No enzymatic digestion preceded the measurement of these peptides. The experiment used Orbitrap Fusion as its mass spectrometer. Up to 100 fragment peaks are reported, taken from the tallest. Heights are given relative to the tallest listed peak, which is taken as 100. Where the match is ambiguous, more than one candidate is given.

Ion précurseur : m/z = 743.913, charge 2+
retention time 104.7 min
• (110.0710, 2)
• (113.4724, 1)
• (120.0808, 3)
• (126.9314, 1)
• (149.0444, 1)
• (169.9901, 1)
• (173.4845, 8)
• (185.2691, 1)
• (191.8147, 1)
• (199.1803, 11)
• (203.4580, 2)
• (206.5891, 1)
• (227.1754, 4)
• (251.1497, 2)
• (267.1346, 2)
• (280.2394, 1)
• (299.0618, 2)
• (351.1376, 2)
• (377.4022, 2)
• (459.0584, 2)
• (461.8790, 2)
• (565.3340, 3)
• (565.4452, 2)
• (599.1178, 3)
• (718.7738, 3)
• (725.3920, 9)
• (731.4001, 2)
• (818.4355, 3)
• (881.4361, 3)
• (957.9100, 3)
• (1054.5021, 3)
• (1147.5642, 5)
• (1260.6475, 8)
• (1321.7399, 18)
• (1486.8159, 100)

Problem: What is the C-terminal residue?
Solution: The residue is phenylalanine (F).

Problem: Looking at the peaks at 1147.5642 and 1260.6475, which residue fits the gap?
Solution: It works out to 113.0833, which fits leucine or isoleucine (L/I) (residue mass 113.0841).

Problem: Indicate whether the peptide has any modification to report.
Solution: No, nothing to report.

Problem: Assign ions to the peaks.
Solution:
y(2) +TF: 267.1346
y(6): 731.4001
y(7) +S: 818.4355
y(10) +DDV: 1147.5642
y(11) +L: 1260.6475
b(2) +LI: 227.1754
b(12): 1321.7399
a(2): 199.1803
precursor: 1486.8159
H immonium: 110.0710
F immonium: 120.0808

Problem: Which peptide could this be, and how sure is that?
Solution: LILDDVSLTHLTF (confidence 0.99)

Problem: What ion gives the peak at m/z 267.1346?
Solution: The signal at m/z 267.1346 corresponds to y(2), namely the last 2 residues (TF), charge 1+.

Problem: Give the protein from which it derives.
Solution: Prohibitin 1 (PHB1, P35232), residues 163 to 175.

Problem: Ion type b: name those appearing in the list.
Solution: b2 and b12.

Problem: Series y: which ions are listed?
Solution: y2, y6, y7, y10 and y11.